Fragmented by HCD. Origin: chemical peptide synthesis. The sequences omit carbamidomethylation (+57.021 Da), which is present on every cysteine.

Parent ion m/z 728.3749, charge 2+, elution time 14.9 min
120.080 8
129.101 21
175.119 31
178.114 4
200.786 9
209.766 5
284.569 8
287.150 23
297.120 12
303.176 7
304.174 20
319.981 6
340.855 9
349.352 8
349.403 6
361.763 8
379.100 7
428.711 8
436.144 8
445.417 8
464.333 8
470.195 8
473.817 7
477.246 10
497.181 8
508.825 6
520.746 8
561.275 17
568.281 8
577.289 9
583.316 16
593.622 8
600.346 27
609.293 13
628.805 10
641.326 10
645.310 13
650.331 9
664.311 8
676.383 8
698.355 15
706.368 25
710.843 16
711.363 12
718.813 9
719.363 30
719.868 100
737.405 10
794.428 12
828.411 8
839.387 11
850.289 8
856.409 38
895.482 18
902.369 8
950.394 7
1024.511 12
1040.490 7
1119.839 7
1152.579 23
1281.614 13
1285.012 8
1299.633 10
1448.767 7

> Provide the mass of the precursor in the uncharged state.
1454.735 Da; that is (m/z − 1.00728) times 2.

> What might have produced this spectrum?
1. FRQETGHPSLQR [near certain]

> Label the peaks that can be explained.
120.080 [imm(F)] | 175.119 [y1+] | 287.150 [b2-NH3+] | 303.176 [y2+] | 304.174 [b2+] | 428.711 [b7++] | 520.746 [b9++] | 561.275 [b4+] | 568.281 [b10-H2O++] | 577.289 [b10++] | 583.316 [y5-NH3+] | 600.346 [y5+] | 641.326 [b11++] | 645.310 [b5-NH3+] | 719.363 [prec-H2O++] | 719.868 [prec-NH3++] | 737.405 [y6+] | 794.428 [y7+] | 828.411 [a7+] | 839.387 [b7-NH3+] | 856.409 [b7+] | 895.482 [y8+] | 1024.511 [y9+] | 1040.490 [b9+] | 1152.579 [y10+] | 1281.614 [b11+]

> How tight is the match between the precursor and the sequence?
The calculated m/z equals 728.3762; accordingly, the error equals -1.8 ppm.

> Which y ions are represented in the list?
y1, y2, y5, y6, y7, y8, y9 and y10.

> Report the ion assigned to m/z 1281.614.
m/z 1281.614: b11+, the first 11 residues (FRQETGHPSLQ), charge 1+.